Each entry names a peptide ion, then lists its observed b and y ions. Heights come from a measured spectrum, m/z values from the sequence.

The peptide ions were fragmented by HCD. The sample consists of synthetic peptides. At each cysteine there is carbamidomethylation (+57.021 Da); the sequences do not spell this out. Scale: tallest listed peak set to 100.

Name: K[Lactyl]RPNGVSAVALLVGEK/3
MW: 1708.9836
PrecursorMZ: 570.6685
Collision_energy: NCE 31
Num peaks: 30
147.113 31 y1
167.092 4 y3++
276.155 4 y2
284.664 4 b4++
313.174 26 b5++
329.710 2 y6++
333.177 53 y3
362.709 12 b6++
406.225 28 b7++
414.763 2 y8++
432.245 49 y4
441.743 14 b8++
491.277 10 b9++
526.796 7 b10++
545.329 53 y5
568.320 6 b4
625.342 84 b5
639.880 3 b12++
658.413 55 y6
724.410 51 b6
729.451 100 y7
755.441 2 y15++
811.442 23 b7
828.519 28 y8
882.479 41 b8
899.556 15 y9
981.548 2 b9
986.588 26 y10
1052.585 6 b10
1165.669 1 b11

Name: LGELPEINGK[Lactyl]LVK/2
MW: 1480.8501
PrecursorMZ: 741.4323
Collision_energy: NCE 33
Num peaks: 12
147.113 16 y1
171.113 28 b2
246.181 2 y2
300.155 81 b3
413.239 6 b4
535.316 24 y9++
616.403 9 y5
730.446 13 y6
843.530 15 y7
972.572 12 y8
1069.625 100 y9
1182.709 4 y10

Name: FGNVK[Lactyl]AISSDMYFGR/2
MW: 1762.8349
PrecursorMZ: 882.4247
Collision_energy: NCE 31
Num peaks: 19
175.119 48 y1
205.097 28 b2
232.140 6 y2
319.140 72 b3
379.209 12 y3
418.208 19 b4
445.243 4 b8++
618.325 10 b5
673.313 38 y5
689.362 9 b6
723.358 18 y12++
875.372 24 y7
962.404 91 y8
1075.488 38 y9
1146.525 100 y10
1222.577 3 b11
1346.641 60 y11
1445.709 11 y12
1616.774 1 y14

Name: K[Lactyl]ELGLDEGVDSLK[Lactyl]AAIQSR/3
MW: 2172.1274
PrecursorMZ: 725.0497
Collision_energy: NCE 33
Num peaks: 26
175.119 15 y1
262.151 17 y2
330.166 15 b2
390.210 25 y3
423.246 10 y7++
429.216 5 b7++
443.250 9 b3
457.727 3 b8++
479.788 3 y8++
500.271 5 b4
503.294 32 y4
574.331 56 y5
608.291 2 b11++
613.356 13 b5
645.368 100 y6
728.383 14 b6
845.484 82 y7
857.425 8 b7
914.447 19 b8
958.568 14 y8
1013.515 5 b9
1045.600 15 y9
1128.542 5 b10
1160.627 18 y10
1215.574 6 b11
1328.658 7 b12

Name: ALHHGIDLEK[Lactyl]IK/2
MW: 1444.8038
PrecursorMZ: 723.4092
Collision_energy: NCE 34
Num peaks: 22
147.113 59 y1
185.128 14 b2
260.197 27 y2
322.187 100 b3
459.246 20 b4
460.313 24 y3
493.756 9 b9++
516.268 13 b5
562.819 55 y9++
589.356 9 y4
593.814 19 b10++
629.352 12 b6
631.349 32 y10++
702.440 19 y5
744.379 16 b7
817.467 12 y6
857.463 11 b8
930.551 6 y7
986.505 33 b9
987.572 90 y8
1124.631 84 y9
1186.621 34 b10

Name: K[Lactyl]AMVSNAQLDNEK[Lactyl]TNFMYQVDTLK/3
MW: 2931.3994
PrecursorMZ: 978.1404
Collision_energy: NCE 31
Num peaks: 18
147.113 43 y1
260.197 8 y2
272.160 100 b2
361.245 42 y3
403.201 90 b3
476.271 36 y4
502.269 4 b4
572.789 14 y9++
703.344 14 b6
703.398 18 y6
774.381 23 b7
866.462 38 y7
902.440 7 b8
997.502 65 y8
1130.551 10 b10
1144.571 50 y9
1258.614 7 y10
1373.637 15 b12

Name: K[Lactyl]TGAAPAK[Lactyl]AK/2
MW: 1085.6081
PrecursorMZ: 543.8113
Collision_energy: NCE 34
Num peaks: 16
147.113 4 y1
218.150 7 y2
293.682 1 y5++
302.171 21 b2
359.193 13 b3
418.266 12 y3
430.230 8 b4
489.303 5 y4
501.267 5 b5
586.356 71 y5
657.393 30 y6
669.357 4 b7
728.430 12 y7
785.452 100 y8
869.473 2 b8
886.499 46 y9

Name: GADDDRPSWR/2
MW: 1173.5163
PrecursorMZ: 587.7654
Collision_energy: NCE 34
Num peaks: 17
129.066 26 b2
175.119 59 y1
244.093 8 b3
351.196 100 y5++
359.120 2 b4
361.198 4 y2
364.154 43 b7++
408.709 99 y6++
448.230 3 y3
466.223 53 y7++
474.147 3 b5
523.736 6 y8++
545.283 78 y4
559.255 3 y9++
630.248 17 b6
814.333 7 b8
1000.412 10 b9

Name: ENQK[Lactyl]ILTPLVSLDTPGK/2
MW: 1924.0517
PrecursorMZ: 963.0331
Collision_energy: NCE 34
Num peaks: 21
147.113 8 y1
204.134 9 y2
244.093 9 b2
301.187 65 y3
372.151 29 b3
402.235 36 y4
517.262 19 y5
572.267 52 b4
630.346 16 y6
685.352 14 b5
717.378 43 y7
798.436 6 b6
816.446 15 y8
899.483 3 b7
929.530 3 y9
1026.583 100 y10
1109.620 6 b9
1127.631 60 y11
1240.715 79 y12
1353.799 38 y13
1553.915 9 y14

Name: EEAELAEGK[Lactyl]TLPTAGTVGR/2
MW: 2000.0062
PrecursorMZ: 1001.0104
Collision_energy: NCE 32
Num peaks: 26
175.119 27 y1
232.140 26 y2
259.092 5 b2
330.130 15 b3
331.209 4 y3
432.257 5 y4
459.172 26 b4
489.278 30 y5
572.256 15 b5
622.306 2 b11++
643.293 16 b6
670.833 1 b12++
758.416 100 y8
771.928 2 y15++
772.336 1 b7
829.357 4 b8
871.500 32 y9
885.444 4 b17++
972.547 50 y10
1130.521 8 b10
1172.663 22 y11
1229.685 43 y12
1243.605 8 b11
1358.727 22 y13
1429.765 25 y14
1542.849 3 y15

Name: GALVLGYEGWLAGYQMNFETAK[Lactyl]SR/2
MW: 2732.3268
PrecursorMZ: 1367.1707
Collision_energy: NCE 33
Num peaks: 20
175.119 20 y1
242.150 83 b3
262.151 22 y2
341.218 39 b4
454.302 10 b5
462.267 10 y3
533.304 22 y4
634.352 35 y5
763.394 16 y6
910.463 11 y7
1024.506 26 y8
1046.531 10 b10
1155.546 33 y9
1283.605 38 y10
1446.668 22 y11
1503.690 100 y12
1574.727 90 y13
1687.811 42 y14
1873.890 12 y15
1930.912 20 y16